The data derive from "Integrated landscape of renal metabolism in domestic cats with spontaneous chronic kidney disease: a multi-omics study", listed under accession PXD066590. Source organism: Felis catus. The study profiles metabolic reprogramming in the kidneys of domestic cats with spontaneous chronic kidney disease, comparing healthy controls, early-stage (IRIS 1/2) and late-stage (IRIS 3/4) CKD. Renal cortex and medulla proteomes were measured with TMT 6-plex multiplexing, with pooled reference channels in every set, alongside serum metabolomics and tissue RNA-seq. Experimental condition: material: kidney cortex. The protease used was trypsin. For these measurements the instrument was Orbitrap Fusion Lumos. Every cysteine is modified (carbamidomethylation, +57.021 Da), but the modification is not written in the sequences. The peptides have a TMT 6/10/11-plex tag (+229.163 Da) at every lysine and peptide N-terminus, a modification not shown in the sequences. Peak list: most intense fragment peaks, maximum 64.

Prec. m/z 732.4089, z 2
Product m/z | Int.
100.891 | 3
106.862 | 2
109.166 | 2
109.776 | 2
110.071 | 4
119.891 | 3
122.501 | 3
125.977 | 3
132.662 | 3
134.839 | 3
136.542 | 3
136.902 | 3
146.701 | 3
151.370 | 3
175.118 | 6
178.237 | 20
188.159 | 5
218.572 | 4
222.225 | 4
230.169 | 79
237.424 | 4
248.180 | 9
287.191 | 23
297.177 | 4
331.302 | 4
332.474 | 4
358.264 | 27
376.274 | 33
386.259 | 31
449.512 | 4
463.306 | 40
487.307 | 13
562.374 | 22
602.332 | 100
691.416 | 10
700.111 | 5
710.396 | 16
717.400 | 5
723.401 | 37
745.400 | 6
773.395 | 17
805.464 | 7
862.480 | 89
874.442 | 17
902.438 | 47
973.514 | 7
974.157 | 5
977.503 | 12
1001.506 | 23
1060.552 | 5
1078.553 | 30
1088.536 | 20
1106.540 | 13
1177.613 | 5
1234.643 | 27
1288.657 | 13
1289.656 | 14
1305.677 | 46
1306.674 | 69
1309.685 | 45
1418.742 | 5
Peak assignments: 230.17 = intact tag; 287.19 = b1+; 358.26 = a2+; 376.27 = y1+; 386.26 = b2+; 463.31 = y2+; 487.31 = b3+; 562.37 = y3+; 602.33 = b4+; 691.42 = y4+; 723.40 = parent-H2O++; 745.40 = a6+; 773.40 = b6+; 805.46 = y5+; 862.48 = y6+; 874.44 = a7+; 902.44 = b7+; 973.51 = a8+; 977.50 = y7+; 1001.51 = b8+; 1060.55 = y8-H2O+; 1078.55 = y8+; 1088.54 = b9+; 1177.61 = y9+
Best candidate: GVTDGNEVSK, near certain, 99%
Molecular formula: C56[13C]8H108N14[15N]2O22; Calculated mass: 1462.8033 Da; Mass error: -0.0 ppm; Backbone bonds with an ion: 9 of 9; Taxon: Felis catus; Precursor neutral mass: 1462.803 Da; Specificity: one end was not made by the enzyme